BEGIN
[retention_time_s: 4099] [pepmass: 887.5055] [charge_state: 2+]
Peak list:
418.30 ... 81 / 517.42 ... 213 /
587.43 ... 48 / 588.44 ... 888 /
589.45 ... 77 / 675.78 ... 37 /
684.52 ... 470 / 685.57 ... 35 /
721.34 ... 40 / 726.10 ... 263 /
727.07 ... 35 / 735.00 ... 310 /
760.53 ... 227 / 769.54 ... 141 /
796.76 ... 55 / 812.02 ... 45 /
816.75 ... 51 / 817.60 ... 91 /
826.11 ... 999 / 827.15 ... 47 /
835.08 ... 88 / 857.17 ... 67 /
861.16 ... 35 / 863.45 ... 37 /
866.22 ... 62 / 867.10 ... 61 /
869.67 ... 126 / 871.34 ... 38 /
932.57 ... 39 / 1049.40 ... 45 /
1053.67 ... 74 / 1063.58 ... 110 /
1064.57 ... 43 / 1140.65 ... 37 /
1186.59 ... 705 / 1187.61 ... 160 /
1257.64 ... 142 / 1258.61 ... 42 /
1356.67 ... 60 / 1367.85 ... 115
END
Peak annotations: [(418.30, "b1"), (517.42, "b2"), (588.44, "b3"), (589.45, "b3 13C"), (684.52, "b11 2+"), (721.34, "y7"), (726.10, "b12-H2O 2+"), (735.00, "b12 2+"), (769.54, "b13-H2O 2+"), (826.11, "b14-H2O 2+"), (835.08, "b14 2+"), (1053.67, "b8"), (1140.65, "b9"), (1186.59, "y12"), (1187.61, "y12 13C"), (1257.64, "y13"), (1258.61, "y13 13C"), (1356.67, "y14"), (1367.85, "b11")]
Possible peptides:
1) [+304.2071]-IVAPPGGR[+0.9840]SNITSLS, probability 55%
2) [+304.2071]-IVAPPGGRSN[+0.9840]ITSLS, probability 15%

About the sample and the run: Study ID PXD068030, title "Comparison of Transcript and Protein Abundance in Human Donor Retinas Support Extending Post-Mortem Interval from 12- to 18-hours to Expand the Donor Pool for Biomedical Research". The sample derives from Homo sapiens. Recorded for this sample: material: retina (macular punch inferior to fovea); mixed in multiplex: post-mortem interval 12 h and 18 h, 7 donors; fraction: high pH fraction 24% acetonitrile. Cleaved with trypsin. Precursors were fragmented using CID; instrument: Orbitrap Eclipse. Fragment tolerance: 0.5 m/z.